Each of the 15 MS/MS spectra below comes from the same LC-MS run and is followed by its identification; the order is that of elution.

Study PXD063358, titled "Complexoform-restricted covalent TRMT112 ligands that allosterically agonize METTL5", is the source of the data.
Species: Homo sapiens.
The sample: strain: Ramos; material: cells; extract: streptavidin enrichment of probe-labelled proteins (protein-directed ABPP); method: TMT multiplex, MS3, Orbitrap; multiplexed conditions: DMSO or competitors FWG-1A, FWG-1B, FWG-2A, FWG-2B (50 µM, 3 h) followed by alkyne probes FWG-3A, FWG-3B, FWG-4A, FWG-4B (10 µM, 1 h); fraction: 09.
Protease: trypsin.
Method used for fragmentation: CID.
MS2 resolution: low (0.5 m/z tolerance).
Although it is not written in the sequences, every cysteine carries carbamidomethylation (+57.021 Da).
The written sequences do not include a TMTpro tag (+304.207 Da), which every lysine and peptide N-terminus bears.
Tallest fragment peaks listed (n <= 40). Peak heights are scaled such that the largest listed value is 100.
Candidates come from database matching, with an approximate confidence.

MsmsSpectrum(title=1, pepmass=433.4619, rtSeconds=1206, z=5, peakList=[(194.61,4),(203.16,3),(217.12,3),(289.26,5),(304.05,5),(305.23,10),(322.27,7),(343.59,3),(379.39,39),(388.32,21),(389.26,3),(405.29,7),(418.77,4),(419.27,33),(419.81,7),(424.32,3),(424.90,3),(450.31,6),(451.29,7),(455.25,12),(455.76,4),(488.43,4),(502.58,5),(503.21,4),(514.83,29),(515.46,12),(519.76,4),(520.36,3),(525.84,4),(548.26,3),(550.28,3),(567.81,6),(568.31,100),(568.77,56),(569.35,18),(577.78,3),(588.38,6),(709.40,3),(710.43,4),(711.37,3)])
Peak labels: 451.29 y1 +K; 588.38 y2 +H; 455.25 y5(2+) +HAI; 519.76 y6(2+) +E; 568.31 y7(2+) +P; 379.39 y7(3+); 514.83 b3(2+) +QKY; 405.29 a1
Best hit: QKYPEHAIHK (0.99)
Theoretical neutral mass: 2162.2782 Da
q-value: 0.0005

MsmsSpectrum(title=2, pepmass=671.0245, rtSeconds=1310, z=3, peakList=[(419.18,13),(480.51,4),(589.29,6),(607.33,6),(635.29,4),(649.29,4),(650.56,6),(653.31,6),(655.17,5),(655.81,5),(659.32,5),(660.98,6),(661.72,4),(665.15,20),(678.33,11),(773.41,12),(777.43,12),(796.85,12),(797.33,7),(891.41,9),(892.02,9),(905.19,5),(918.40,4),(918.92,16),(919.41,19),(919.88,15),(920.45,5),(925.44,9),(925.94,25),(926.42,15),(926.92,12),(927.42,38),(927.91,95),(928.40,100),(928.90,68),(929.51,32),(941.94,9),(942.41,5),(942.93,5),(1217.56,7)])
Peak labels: 419.18 y3 +PFR; 607.33 b4; 678.33 b5 +A; 777.43 b6 +V; 796.85 b15(2+); 919.41 b17(2+) +PF; 928.40 y8-H2O; 1217.56 y12-NH3; 589.29 b4-H2O; 665.15 p-H2O(3+)
Best hit: SGASAVSGGSGVSQRPFR (0.90)
Theoretical neutral mass: 2010.0567 Da
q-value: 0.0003

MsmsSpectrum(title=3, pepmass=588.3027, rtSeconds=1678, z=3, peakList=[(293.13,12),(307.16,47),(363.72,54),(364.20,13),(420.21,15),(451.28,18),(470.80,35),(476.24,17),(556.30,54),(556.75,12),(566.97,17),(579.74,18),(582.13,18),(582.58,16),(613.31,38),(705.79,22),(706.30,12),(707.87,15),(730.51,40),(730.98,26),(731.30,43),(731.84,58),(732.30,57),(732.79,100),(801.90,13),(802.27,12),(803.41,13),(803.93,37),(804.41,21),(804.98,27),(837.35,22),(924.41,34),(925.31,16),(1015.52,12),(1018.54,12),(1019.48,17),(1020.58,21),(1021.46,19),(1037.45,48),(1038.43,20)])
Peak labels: 837.35 y7; 924.41 y8 +S; 1037.45 y9 +I; 476.24 b2 +GN; 613.31 b3 +H; 307.16 b3(2+); 363.72 b4(2+) +I; 420.21 b5(2+) +I; 566.97 y10-H2O(2+); 582.58 p-H2O(3+); 925.31 y8 iso1; 1038.43 y9 iso1
Best hit: GNHIISGTCASWR (0.90)
Theoretical neutral mass: 1761.8905 Da
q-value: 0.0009

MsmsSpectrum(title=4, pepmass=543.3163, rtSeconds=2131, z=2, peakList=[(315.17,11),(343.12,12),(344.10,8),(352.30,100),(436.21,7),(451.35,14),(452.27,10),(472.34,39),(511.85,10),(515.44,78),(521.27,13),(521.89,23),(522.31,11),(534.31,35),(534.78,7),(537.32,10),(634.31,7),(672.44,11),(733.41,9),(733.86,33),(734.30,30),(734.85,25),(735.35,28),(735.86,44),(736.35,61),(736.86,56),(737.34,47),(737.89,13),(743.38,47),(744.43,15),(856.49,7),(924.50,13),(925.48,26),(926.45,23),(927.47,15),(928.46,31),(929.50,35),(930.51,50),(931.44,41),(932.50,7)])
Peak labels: 436.21 y4; 634.31 y6 +VV; 534.31 p-H2O(2+)
Best hit: FVVSSSR (0.90)
Theoretical neutral mass: 1084.6201 Da
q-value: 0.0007

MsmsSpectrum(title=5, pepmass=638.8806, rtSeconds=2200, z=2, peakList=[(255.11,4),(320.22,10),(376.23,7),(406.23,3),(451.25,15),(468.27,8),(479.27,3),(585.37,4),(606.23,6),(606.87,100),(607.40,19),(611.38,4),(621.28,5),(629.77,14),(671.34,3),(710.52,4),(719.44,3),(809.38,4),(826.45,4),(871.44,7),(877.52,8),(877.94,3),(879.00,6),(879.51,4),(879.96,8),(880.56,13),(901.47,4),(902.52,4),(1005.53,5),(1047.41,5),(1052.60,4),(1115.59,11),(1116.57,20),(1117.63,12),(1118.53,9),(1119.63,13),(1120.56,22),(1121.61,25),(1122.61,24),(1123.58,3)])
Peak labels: 671.34 y7; 871.44 y9 +SL; 406.23 b1 +T; 606.23 b3 +SL; 719.44 b4 +L; 877.52 b6 +AS; 1005.53 b8 +GA; 255.11 y2-NH3; 629.77 p-H2O(2+)
Best hit: TSLLASGAPR (0.90)
Theoretical neutral mass: 1275.7471 Da
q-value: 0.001

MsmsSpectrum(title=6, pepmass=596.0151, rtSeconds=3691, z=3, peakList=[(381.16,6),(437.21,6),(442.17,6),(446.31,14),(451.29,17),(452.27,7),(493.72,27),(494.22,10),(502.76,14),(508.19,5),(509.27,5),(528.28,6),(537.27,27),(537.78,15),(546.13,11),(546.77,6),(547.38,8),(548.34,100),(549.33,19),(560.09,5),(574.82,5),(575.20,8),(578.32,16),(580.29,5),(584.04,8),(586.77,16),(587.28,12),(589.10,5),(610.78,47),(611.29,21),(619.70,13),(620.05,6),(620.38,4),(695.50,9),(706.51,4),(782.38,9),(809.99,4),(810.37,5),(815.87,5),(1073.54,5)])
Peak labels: 451.29 y1 +K; 548.34 y2 +P; 695.50 y3 +F; 782.38 y4 +S; 446.31 b6(2+); 502.76 b7(2+) +I; 546.13 b8(2+) +S; 619.70 b9(2+) +F; 437.21 b6-H2O(2+); 493.72 b7-H2O(2+); 1073.54 b8-H2O; 537.27 b8-H2O(2+); 610.78 b9-H2O(2+); 549.33 y2 iso1
Best hit: SQAQATISFPK (0.90)
Theoretical neutral mass: 1785.0282 Da
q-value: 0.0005

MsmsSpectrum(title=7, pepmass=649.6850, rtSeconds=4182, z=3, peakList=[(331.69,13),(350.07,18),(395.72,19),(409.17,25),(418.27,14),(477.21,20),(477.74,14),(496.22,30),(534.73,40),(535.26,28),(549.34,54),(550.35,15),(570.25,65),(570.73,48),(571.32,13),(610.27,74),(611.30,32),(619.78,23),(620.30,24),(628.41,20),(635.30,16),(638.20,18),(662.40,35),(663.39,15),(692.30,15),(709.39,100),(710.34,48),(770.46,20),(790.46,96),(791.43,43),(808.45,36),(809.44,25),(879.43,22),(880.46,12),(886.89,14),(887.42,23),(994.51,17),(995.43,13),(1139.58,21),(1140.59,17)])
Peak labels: 409.17 y3 +PHR; 496.22 y4 +S; 610.27 y5 +N; 709.39 y6 +V; 808.45 y7 +V; 879.43 y8 +A; 994.51 y9 +D; 418.27 b1 +L; 549.34 b2 +M; 662.40 b3 +L; 331.69 b3(2+); 790.46 b4 +Q; 477.21 b5(2+) +Y; 534.73 b6(2+) +D; 1139.58 b7 +A; 570.25 b7(2+); 620.30 b8(2+) +V; 887.42 b13(2+); 692.30 y6-NH3; 395.72 y7-H2O(2+) or b4(2+); 550.35 b2 iso1; 611.30 y5 iso1; 663.39 b3 iso1; 710.34 y6 iso1; 791.43 b4 iso1; 880.46 y8 iso1; 995.43 y9 iso1; 1140.59 b7 iso1
Best hit: LMLQYDAVVNSPHR (0.99)
Theoretical neutral mass: 1946.0369 Da
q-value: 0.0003

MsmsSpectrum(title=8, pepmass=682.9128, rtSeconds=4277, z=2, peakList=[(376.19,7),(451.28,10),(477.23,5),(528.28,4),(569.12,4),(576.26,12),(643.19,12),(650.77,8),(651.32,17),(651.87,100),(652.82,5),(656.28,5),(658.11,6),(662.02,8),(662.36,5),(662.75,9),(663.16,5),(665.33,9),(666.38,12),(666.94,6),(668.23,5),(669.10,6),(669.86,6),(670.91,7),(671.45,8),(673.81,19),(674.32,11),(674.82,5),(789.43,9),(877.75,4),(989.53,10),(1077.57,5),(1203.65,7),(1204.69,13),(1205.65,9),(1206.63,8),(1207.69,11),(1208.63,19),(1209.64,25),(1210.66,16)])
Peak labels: 789.43 y6; 989.53 y8 +TV; 376.19 b1 +A; 477.23 b2 +T; 576.26 b3 +V; 1077.57 b7; 673.81 p-H2O(2+)
Best hit: ATVPYQLLR (0.90)
Theoretical neutral mass: 1363.8148 Da
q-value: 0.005

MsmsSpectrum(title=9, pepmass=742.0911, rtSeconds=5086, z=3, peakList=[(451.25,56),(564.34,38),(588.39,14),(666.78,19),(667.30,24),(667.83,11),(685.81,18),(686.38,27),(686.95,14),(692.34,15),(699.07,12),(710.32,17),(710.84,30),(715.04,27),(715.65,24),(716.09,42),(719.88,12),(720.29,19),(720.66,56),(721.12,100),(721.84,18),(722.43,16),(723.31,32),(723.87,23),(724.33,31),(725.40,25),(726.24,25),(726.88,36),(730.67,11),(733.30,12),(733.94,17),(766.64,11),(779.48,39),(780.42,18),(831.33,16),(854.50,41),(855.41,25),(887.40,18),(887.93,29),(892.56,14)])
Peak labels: 451.25 y1 +K; 564.34 y2 +L; 692.34 y3 +Q; 779.48 y4 +S; 892.56 y5 +I; 686.38 y9(2+); 588.39 b3 +IAV; 854.50 b5 +HE; 667.30 b9(2+); 723.31 b10(2+) +I; 887.93 b13(2+) +SQL; 780.42 y4 iso1; 855.41 b5 iso1
Best hit: IAVHEPSFM(+15.99)ISQLK (0.99)
Theoretical neutral mass: 2223.2583 Da
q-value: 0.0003

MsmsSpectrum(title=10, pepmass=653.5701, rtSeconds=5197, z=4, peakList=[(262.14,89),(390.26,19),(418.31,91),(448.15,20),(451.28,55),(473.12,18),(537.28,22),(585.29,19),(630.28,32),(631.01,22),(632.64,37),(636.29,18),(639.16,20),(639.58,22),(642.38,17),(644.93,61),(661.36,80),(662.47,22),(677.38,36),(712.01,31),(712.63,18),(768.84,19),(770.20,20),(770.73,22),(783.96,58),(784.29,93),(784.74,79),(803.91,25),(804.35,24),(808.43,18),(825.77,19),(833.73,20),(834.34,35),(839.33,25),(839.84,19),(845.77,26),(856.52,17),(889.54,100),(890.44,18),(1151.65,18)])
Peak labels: 262.14 y2 +SR; 448.15 y4 +AD; 585.29 y5 +H; 770.20 y13(2+); 834.34 y14(2+) +Q; 418.31 b1 +L; 661.36 b3 +QD; 808.43 b4 +F; 473.12 b5(2+) +H; 537.28 b6(2+) +Q; 630.28 b7(2+) +W; 712.01 b8(2+) +Y; 768.84 b9(2+) +L; 803.91 b10(2+) +A; 839.33 b11(2+) +A; 784.29 b17(3+); 390.26 a1; 662.47 b3 iso1
Best hit: LQDFHQWYLAAYADHADSR (0.99)
Theoretical neutral mass: 2610.2576 Da
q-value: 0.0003

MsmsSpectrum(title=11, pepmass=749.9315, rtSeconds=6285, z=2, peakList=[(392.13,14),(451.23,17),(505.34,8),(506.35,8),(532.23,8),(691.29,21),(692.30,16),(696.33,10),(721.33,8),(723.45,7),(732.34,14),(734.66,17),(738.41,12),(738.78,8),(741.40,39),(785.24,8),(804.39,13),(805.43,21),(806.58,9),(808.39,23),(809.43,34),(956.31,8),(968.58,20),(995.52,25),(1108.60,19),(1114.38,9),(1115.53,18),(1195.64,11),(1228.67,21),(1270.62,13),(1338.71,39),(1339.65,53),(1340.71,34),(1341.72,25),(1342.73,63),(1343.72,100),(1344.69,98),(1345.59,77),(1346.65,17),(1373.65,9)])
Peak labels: 532.23 y4; 808.39 y6 +LY; 392.13 b1 +S; 505.34 b2 +L; 691.29 b4 +GE; 804.39 b5 +L; 1114.38 b7 +YF
Best hit: SLGELYFLPR (0.90)
Theoretical neutral mass: 1497.8516 Da
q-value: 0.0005

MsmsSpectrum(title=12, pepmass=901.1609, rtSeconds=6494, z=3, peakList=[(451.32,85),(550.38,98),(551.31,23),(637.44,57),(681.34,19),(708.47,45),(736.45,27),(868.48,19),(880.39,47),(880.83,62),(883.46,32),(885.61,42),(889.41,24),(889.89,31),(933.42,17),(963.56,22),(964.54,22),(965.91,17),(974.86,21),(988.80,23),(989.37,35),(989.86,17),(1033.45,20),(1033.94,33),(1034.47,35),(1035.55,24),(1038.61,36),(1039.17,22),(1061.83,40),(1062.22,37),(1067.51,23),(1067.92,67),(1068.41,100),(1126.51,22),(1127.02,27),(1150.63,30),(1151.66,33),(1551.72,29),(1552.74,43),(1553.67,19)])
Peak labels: 451.32 y1 +K; 550.38 y2 +V; 736.45 y4 +SV; 1150.63 y8; 963.56 b6; 1034.47 b7 +A; 1551.72 b11; 933.42 b14(2+) +PDT; 1126.51 b18(2+); 1067.51 b17-H2O(2+); 551.31 y2 iso1
Best hit: LIDFGIANQM(+15.99)QPDTTSVVK (0.90)
Theoretical neutral mass: 2700.4653 Da
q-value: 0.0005

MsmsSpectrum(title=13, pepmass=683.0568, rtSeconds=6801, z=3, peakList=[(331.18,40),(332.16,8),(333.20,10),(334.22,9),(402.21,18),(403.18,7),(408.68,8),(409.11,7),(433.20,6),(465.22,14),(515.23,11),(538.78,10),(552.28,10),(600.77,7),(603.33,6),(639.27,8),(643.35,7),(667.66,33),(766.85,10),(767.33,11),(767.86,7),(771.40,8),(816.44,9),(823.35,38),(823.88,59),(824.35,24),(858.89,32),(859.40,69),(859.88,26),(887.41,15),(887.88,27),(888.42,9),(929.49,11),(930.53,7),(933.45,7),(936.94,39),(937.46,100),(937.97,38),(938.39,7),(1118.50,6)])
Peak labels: 331.18 y3 +GVR; 402.21 y4 +A; 515.23 y5 +L; 643.35 y6 +Q; 771.40 y7 +Q; 1118.50 y10 +FEA; 816.44 b6; 408.68 b6(2+); 929.49 b7 +I; 465.22 b7(2+); 538.78 b8(2+) +F; 603.33 b9(2+) +E; 767.33 b12(2+) +AQQ; 823.88 b13(2+) +L; 859.40 b14(2+) +A; 887.88 b15(2+) +G; 937.46 b16(2+) +V; 403.18 y4 iso1; 930.53 b7 iso1
Best hit: LAGAQAIFEAQQLAGVR (0.90)
Theoretical neutral mass: 2046.1547 Da
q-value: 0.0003

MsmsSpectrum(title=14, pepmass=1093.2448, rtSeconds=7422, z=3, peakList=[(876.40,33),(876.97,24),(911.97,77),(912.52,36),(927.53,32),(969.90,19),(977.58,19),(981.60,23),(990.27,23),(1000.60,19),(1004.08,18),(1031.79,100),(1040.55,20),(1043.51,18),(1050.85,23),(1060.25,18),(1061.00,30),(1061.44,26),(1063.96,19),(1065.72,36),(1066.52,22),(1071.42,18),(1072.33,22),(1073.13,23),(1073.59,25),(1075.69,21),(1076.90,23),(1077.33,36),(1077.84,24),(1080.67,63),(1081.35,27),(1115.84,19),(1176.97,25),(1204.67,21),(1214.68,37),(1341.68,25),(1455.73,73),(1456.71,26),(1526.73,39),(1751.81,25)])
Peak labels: 927.53 y6; 1526.73 y11; 911.97 y14(2+) +PQA; 1341.68 b10; 1455.73 b11 +N; 1751.81 b14 +PQA; 876.40 b14(2+); 1204.67 b20(2+); 1040.55 y7 or b7; 1456.71 b11 iso1
Best hit: TPSYSISSTLNPQAPEFILGCTASK (0.90)
Theoretical neutral mass: 3276.7197 Da
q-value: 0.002

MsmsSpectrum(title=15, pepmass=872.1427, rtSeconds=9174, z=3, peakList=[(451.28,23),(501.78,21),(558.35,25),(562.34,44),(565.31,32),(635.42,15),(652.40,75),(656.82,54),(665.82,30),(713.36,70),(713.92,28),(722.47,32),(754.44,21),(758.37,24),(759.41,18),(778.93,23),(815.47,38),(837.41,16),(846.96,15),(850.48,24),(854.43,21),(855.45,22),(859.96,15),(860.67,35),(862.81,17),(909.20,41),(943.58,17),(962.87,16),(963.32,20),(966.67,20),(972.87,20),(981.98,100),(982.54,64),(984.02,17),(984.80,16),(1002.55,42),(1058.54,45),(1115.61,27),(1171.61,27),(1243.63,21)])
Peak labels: 451.28 y1 +K; 565.31 y2 +N; 652.40 y3 +S; 815.47 y4 +Y; 943.58 y5 +Q; 1058.54 y6 +D; 1171.61 y7 +L; 562.34 b3 +SGI; 1002.55 b7; 501.78 b7(2+); 1115.61 b8 +L; 1243.63 b9 +Q; 665.82 b10(2+) +S; 722.47 b11(2+) +I; 778.93 b12(2+) +L; 981.98 b15(2+) +DQY; 635.42 y3-NH3; 656.82 b10-H2O(2+); 713.36 b11-H2O(2+)
Best hit: SGIPDEVLQSILDQYSNK (0.99)
Theoretical neutral mass: 2613.4147 Da
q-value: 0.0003